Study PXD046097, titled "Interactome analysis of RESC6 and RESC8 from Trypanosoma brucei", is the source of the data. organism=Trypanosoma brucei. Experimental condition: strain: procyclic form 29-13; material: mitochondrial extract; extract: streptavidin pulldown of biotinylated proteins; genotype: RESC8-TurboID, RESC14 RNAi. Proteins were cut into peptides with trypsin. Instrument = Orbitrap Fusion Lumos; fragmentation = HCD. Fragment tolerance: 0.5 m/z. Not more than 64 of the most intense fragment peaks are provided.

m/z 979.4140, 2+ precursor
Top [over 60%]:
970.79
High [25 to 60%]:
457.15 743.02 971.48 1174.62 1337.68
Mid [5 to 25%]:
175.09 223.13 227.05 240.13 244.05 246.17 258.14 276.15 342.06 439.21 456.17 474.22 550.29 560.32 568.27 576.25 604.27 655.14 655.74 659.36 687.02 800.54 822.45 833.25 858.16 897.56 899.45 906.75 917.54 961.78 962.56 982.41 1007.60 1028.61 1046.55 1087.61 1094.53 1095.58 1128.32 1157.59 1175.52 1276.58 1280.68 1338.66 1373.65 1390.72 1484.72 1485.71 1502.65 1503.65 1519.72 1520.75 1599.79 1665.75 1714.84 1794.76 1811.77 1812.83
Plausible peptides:
* QDDDFYSTRFDEYEK | 99%
Modifications: none
Calculated monoisotopic mass: 1956.8014 Da
Explained intensity: 67%
Protein: Complex 1 LYR protein domain-containing protein (Tb10.61.1790, Q388C0)
Precursor neutral mass: 1956.813 Da
Peaks accounted for: y2 = 276.15, y3 = 439.21, y4 = 568.27, y8 = 1087.61, y9 = 1174.62, y10 = 1337.68, y11 = 1484.72, y11^2+ = 743.02, y12 = 1599.79, y12^2+ = 800.54, y13 = 1714.84, y13^2+ = 858.16, b2 = 244.05, b4 = 474.22, b9 = 1128.32, b11 = 1390.72, b12 = 1519.72, b14 = 1811.77, y2-H2O = 258.14, y4-H2O = 550.29, y9-NH3 = 1157.59, b2-NH3 = 227.05, b3-NH3 = 342.06, b4-H2O = 456.17, b4-NH3 = 457.15, b5-NH3 = 604.27, b11-NH3 = 1373.65, b12-NH3 = 1502.65, b13-NH3 = 1665.75, b14-NH3 = 1794.76, prec-H2O^2+ = 970.79, y9 M+1 = 1175.52, y10 M+1 = 1338.66, y11 M+1 = 1485.71, b12-NH3 M+1 = 1503.65, b12 M+1 = 1520.75, b14 M+1 = 1812.83